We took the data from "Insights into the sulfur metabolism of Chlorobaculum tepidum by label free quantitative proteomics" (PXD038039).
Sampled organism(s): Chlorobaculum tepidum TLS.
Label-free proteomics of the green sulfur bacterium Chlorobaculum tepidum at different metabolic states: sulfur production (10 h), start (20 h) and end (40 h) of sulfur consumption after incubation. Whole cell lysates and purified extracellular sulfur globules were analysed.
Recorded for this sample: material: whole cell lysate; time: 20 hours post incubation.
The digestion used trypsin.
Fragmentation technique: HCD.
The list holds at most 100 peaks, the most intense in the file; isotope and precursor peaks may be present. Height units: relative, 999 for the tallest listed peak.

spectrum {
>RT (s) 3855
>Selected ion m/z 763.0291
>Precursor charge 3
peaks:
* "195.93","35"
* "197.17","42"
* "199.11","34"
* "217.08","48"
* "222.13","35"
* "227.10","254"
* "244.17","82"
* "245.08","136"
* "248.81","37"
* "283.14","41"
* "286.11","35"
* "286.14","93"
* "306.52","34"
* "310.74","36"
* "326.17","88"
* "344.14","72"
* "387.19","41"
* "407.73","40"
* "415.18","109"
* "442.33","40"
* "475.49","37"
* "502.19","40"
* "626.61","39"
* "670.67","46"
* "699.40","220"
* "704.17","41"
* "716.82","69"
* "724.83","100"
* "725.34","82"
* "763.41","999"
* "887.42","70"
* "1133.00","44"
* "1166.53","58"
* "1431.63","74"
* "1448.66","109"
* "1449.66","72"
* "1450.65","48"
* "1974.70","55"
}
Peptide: AVDEVPEVPANGNGNGSGNGHAPK 90%
Modified residues: none | Molecular formula: C94H147N31O36 | Monoisotopic mass: 2286.0625 Da | Error: +1.3 ppm | Bond coverage: 6 of 23 | Protein match: Vitamin B12-dependent ribonucleotide reductase (CT0578, Q8KEV4) | Residues: 1039-1062
Fragment assignments: 244.17 y2, 1166.53 y13, 1448.66 y16, 724.83 y16^2, 887.42 y19^2, 286.14 b3, 415.18 b4, 1431.63 y16-NH3, 387.19 a4, 283.14 int(PAN), 286.11 int(NGN), 326.17 int(EVP), 344.14 int(VDE), 725.34 y16^2 13C, 1449.66 y16 13C